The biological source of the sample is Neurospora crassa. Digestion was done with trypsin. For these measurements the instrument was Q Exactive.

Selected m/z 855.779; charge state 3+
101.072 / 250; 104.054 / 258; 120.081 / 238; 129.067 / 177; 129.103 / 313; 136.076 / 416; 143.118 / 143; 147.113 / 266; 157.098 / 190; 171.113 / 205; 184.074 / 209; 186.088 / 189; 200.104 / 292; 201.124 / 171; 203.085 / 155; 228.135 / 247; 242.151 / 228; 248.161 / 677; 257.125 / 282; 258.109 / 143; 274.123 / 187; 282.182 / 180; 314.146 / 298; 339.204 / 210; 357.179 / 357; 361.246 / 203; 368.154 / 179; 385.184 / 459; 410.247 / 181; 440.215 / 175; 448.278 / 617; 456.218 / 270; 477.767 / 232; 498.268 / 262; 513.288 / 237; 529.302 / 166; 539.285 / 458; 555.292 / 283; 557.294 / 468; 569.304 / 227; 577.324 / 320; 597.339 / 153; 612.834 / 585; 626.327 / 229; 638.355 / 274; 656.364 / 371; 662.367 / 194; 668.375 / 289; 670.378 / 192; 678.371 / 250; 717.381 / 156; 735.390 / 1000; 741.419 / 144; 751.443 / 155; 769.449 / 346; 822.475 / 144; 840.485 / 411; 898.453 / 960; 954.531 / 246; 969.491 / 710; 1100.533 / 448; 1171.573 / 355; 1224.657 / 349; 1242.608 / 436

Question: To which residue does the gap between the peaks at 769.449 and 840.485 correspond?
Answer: The gap equals 71.036 and corresponds to alanine (A), which has a residue mass of 71.037.

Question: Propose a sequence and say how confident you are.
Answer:
1. VGAESIVLAGGAQAVAAMAYGTESITK, 99%

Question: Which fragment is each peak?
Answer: y_7 735.390, y_8 898.453, y_9 969.491, y_2 248.161, y_4 448.278, b_6 557.294, b_6-H2O 539.285, y_10 1100.533, y_12 1242.608, imm Y 136.076, b_9 840.485, b_7 656.364, b_4 357.179, y_11 1171.573, b_14 1224.657, b_8 769.449, y_5 577.324, a_2 129.103, GGAQ internal 314.146, AQ internal 200.104, GAQ internal 257.125, b_7-H2O 638.355, y_1 147.113, imm M 104.054, y_6 678.371, imm Q 101.072, b_3 228.135, b_11 954.531, LAG internal 242.151, AV internal 171.113, y_3 361.246, b_2 157.098, AGG internal 186.088, AAM internal 274.123, GA internal 129.067, SI internal 201.124, a_6 529.302, y_7-H2O 717.381, b_8-H2O 751.443, AM internal 203.085, b_9-H2O 822.475, GAE internal 258.109, AV-CO internal 143.118